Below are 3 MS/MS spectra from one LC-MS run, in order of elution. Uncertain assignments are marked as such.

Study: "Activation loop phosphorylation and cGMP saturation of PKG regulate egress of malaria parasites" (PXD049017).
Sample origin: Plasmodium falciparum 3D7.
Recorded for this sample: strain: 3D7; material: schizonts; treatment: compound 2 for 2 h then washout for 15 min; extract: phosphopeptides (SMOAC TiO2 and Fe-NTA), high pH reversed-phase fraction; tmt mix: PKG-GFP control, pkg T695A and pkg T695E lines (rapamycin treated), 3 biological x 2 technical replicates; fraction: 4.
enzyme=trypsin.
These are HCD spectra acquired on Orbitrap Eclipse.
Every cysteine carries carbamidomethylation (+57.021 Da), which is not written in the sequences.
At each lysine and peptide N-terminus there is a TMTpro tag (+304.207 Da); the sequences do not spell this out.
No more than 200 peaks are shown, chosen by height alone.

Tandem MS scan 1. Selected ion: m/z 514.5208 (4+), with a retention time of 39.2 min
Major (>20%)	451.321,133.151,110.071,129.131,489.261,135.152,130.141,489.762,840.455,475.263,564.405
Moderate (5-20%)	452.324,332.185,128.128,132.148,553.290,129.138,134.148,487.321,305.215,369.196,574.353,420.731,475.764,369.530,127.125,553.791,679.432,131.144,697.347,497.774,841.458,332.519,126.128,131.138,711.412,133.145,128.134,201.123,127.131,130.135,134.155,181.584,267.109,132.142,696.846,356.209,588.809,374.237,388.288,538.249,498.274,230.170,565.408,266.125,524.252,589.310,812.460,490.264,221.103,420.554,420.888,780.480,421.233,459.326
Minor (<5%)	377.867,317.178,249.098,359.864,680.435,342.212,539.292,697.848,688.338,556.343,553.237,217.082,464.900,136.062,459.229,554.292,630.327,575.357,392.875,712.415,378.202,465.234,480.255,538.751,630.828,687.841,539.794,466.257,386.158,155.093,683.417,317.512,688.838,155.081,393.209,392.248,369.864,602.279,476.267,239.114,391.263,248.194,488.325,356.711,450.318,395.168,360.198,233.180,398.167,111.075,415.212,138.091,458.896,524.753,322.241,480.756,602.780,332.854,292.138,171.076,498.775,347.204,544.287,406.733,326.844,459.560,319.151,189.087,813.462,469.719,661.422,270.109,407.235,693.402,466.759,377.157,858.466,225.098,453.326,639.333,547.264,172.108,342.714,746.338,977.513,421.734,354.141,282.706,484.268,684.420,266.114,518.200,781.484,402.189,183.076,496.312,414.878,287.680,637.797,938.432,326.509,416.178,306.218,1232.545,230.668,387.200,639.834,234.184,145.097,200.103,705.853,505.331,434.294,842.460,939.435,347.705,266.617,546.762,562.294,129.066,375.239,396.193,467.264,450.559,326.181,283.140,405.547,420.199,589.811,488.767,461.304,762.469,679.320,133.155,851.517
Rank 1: S(+79.97)ISHEHQATDLK isolated at M+1
Match confidence: 0.50
Alternative assignments: SIS(+79.97)HEHQATDLK isolated at M+1 (0.45)
Positional isomers that this scan does not fully resolve.
Taxon: Plasmodium falciparum
Assigned peaks (first sequence):
110.07,immonium H
111.08,immonium H isotope
126.13,reporter
127.13,reporter
127.13,reporter
128.13,reporter
128.13,reporter
129.13,reporter
129.14,reporter
130.14,reporter
130.14,reporter
131.14,reporter
131.14,reporter
132.14,reporter
132.15,reporter
133.15,reporter
133.15,reporter
133.16,reporter
134.15,reporter
134.16,reporter
135.15,reporter
172.11,internal QA-CO
189.09,internal TD-CO
200.10,internal QA
201.12,internal IS
217.08,internal TD
225.10,internal SH
239.11,internal HE-CO
249.10,internal HE-H2O
266.13,internal HQ
267.11,internal HE
282.71,y2^2+
305.22,cleaved tag
306.22,cleaved tag isotope
354.14,internal SHE
356.21,b4-H3PO4^2+
356.71,b4-H3PO4^2+ isotope
377.16,internal EHQ-H2O
395.17,internal EHQ
396.19,b4-H2O^2+
416.18,internal QATD
420.73,b5-H3PO4^2+
421.23,b5-H3PO4^2+ isotope
421.73,b5-H3PO4^2+ 2nd isotope
434.29,y1-NH3
451.32,y1
452.32,y1 isotope
453.33,y1 2nd isotope
469.72,b5^2+
487.32,b2-H3PO4
488.33,b2-H3PO4 isotope
489.26,b6-H3PO4^2+
489.76,b6-H3PO4^2+ isotope
490.26,b6-H3PO4^2+ 2nd isotope
538.25,b6^2+
538.75,b6^2+ isotope
553.29,b7-H3PO4^2+
553.79,b7-H3PO4^2+ isotope
554.29,b7-H3PO4^2+ 2nd isotope
564.41,y2
565.41,y2 isotope
574.35,b3-H3PO4
575.36,b3-H3PO4 isotope
588.81,b8-H3PO4^2+
589.31,b8-H3PO4^2+ isotope
589.81,b8-H3PO4^2+ 2nd isotope
602.28,b7^2+
602.78,b7^2+ isotope
637.80,b8^2+
639.33,b9-H3PO4^2+
639.83,b9-H3PO4^2+ isotope
661.42,y3-H2O
679.32,b9-H2O^2+
679.43,y3
680.44,y3 isotope
696.85,b10-H3PO4^2+
697.35,b10-H3PO4^2+ isotope
697.85,b10-H3PO4^2+ 2nd isotope
711.41,b4-H3PO4
712.42,b4-H3PO4 isotope
762.47,y4-H2O
780.48,y4
781.48,y4 isotope
840.46,b5-H3PO4
841.46,b5-H3PO4 isotope
842.46,b5-H3PO4 2nd isotope
851.52,y5
938.43,b5
939.44,b5 isotope
977.51,b6-H3PO4

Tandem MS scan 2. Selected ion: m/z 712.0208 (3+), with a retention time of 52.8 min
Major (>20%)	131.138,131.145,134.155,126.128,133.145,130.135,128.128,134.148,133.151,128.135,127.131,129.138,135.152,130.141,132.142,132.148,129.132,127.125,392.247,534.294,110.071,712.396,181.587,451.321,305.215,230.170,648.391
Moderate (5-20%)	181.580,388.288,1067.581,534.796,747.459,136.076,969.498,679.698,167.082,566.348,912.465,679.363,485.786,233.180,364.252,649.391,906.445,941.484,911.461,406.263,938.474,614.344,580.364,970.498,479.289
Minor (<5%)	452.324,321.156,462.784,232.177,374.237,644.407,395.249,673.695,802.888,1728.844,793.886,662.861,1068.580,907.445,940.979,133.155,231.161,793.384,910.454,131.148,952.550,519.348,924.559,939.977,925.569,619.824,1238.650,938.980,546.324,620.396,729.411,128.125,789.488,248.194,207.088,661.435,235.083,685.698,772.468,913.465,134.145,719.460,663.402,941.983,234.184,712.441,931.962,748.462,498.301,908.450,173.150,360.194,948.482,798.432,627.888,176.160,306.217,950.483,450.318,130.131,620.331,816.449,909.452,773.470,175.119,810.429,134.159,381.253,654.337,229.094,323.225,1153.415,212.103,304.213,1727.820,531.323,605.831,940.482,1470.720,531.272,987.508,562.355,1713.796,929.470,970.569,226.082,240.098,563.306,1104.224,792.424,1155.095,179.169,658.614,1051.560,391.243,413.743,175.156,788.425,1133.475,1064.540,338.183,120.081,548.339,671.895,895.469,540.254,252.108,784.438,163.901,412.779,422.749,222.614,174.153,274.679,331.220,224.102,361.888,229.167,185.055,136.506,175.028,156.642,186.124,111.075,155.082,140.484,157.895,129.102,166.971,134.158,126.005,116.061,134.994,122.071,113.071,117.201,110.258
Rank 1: RSIQYN(+0.98)GNSY(+79.97)DK
Match confidence: 0.60
Alternative assignments: nothing close
Assigned peaks:
126.13,reporter
127.13,reporter
127.13,reporter
128.13,reporter
128.13,reporter
128.14,reporter
129.13,reporter
129.14,reporter
130.13,reporter
130.14,reporter
130.14,reporter
131.14,reporter
131.15,reporter
131.15,reporter
132.14,reporter
132.15,reporter
133.15,reporter
133.15,reporter
133.16,reporter
134.15,reporter
134.15,reporter
134.16,reporter
134.16,reporter
134.16,reporter
135.15,reporter
136.08,immonium Y
231.16,b1^2+
274.68,b2^2+
305.22,cleaved tag
306.22,cleaved tag isotope
331.22,b3^2+
395.25,b4^2+
451.32,y1
452.32,y1 isotope
531.32,b2-NH3
534.29,b6^2+
534.80,b6^2+ isotope
548.34,y2-H2O
566.35,y2
619.82,b8^2+
620.33,b8^2+ isotope
644.41,b3-NH3
654.34,b9-H2O^2+
661.44,b3
679.36,prec-H3PO4^3+
679.70,prec-H3PO4^3+ isotope
772.47,b4-NH3
773.47,b4-NH3 isotope
789.49,b4
924.56,a5
925.57,a5 isotope
952.55,b5
1067.58,b6
1068.58,b6 isotope
1238.65,b8

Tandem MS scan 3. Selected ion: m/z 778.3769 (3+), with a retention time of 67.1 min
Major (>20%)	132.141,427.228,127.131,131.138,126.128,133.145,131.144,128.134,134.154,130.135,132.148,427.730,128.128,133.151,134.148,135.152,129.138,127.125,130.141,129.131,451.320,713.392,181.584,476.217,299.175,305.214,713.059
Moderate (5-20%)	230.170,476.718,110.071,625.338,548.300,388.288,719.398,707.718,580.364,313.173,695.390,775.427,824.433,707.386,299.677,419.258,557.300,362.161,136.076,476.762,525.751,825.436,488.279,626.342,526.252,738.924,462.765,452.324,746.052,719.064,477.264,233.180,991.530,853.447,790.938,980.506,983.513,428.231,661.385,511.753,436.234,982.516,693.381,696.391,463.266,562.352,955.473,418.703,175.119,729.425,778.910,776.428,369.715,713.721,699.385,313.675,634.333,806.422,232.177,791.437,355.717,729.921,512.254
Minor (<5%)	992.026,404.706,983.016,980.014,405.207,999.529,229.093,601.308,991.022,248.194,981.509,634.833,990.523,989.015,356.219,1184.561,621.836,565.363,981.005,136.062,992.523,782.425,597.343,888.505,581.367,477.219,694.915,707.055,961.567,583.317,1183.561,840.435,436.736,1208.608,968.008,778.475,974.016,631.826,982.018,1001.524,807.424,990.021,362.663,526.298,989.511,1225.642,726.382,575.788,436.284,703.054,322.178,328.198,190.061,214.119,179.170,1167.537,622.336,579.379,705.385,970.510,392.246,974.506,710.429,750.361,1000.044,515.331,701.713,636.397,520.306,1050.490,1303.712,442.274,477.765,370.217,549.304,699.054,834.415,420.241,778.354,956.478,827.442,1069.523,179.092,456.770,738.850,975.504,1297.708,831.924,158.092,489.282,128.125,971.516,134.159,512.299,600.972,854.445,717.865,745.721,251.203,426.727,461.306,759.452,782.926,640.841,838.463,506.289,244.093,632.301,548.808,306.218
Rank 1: NS(+79.97)HIDVVNNMEDEK isolated at M+1
Match confidence: 0.98
Alternative assignments: nothing close
Modified residues: phosphorylation on S2; Formula: C82[13C]14H157N22[15N]4O36PS; Explained intensity: 69%; Taxon: Plasmodium falciparum
Assigned peaks:
110.07,immonium H
126.13,reporter
127.13,reporter
127.13,reporter
128.13,reporter
128.13,reporter
128.13,reporter
129.13,reporter
129.14,reporter
130.14,reporter
130.14,reporter
131.14,reporter
131.14,reporter
132.14,reporter
132.15,reporter
133.15,reporter
133.15,reporter
134.15,reporter
134.15,reporter
134.16,reporter
135.15,reporter
305.21,cleaved tag
306.22,cleaved tag isotope
313.17,b3-H3PO4^2+
313.68,b3-H3PO4^2+ isotope
362.16,b3^2+
362.66,b3^2+ isotope
369.72,b4-H3PO4^2+
370.22,b4-H3PO4^2+ isotope
418.70,b4^2+
419.26,b1
427.23,b5-H3PO4^2+
427.73,b5-H3PO4^2+ isotope
428.23,b5-H3PO4^2+ 2nd isotope
451.32,y1
452.32,y1 isotope
476.22,b5^2+
476.72,b5^2+ isotope
476.76,b6-H3PO4^2+
477.22,b5^2+ 2nd isotope
477.26,b6-H3PO4^2+ isotope
477.77,b6-H3PO4^2+ 2nd isotope
488.28,b2-H3PO4
489.28,b2-H3PO4 isotope
525.75,b6^2+
526.25,b6^2+ isotope
526.30,b7-H3PO4^2+
562.35,y2-H2O
580.36,y2
581.37,y2 isotope
583.32,b8-H3PO4^2+
625.34,b3-H3PO4
626.34,b3-H3PO4 isotope
632.30,b8^2+
695.39,y3
696.39,y3 isotope
806.42,y4-H2O
807.42,y4-H2O isotope
824.43,y4
825.44,y4 isotope
853.45,b5-H3PO4
854.45,b5-H3PO4 isotope
955.47,y5
956.48,y5 isotope
1050.49,b6
1069.52,y6
1183.56,y7
1184.56,y7 isotope